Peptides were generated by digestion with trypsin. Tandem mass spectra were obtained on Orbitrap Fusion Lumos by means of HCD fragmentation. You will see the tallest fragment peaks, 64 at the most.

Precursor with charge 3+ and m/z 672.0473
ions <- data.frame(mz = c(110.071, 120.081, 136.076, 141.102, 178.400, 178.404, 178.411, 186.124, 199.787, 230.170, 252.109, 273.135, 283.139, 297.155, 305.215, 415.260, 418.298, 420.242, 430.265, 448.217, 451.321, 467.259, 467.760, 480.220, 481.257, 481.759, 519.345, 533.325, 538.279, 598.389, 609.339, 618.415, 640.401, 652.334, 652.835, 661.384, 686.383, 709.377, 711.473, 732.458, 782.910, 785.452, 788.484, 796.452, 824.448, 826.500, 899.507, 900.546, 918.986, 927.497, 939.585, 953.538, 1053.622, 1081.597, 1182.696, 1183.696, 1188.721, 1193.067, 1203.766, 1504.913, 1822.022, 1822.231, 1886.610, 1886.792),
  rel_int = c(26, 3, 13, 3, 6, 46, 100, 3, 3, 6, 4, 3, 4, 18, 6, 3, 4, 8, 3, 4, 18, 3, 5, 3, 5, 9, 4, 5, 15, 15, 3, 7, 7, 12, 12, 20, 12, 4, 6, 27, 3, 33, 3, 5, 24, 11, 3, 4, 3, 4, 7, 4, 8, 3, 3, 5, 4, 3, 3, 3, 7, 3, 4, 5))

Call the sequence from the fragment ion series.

Precursor (3+) at m/z 672.0473: neutral mass 2013.120 Da.

From a start of water plus a proton (19.018), the y ions read from the C-terminal end:
y1 451.321: +432.303 = K(+304.21)
y2 598.389: +147.068 = F
y3 711.473: +113.084 = L/I
y4 826.500: +115.027 = D
y5 939.585: +113.085 = L/I
y6 1053.622: +114.037 = N
Difference between MH+ and the last y ion: 960.51 = a gap (residues unknown)

b series, N-terminal residue first, counted from a proton (1.007):
b1 420.242: +419.235 = D with the terminal +304.21
b2 533.325: +113.083 = L/I
b3 661.384: +128.059 = Q
b4 824.448: +163.064 = Y

Joining the ladders at b 824.448 and y 1053.622: 137.06 = H

This spectrum was matched to [TMTpro]-DLQYHNLDLFK[TMTpro], which has a computed mass of 2013.118 Da. Telling L from I takes more than these masses.

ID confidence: 99%
Annotation: 110.07 H immonium; 120.08 F immonium; 136.08 Y immonium; 305.22 tag ion; 420.24 b1+; 451.32 y1+; 480.22 int. HNLD; 481.26 b5++; 533.33 b2+; 538.28 b6++; 598.39 y2+; 652.33 b8++; 652.84 b8++ M+1; 661.38 b3+; 711.47 y3+; 796.45 a4+; 824.45 b4+; 826.50 y4+; 939.59 y5+; 1053.62 y6+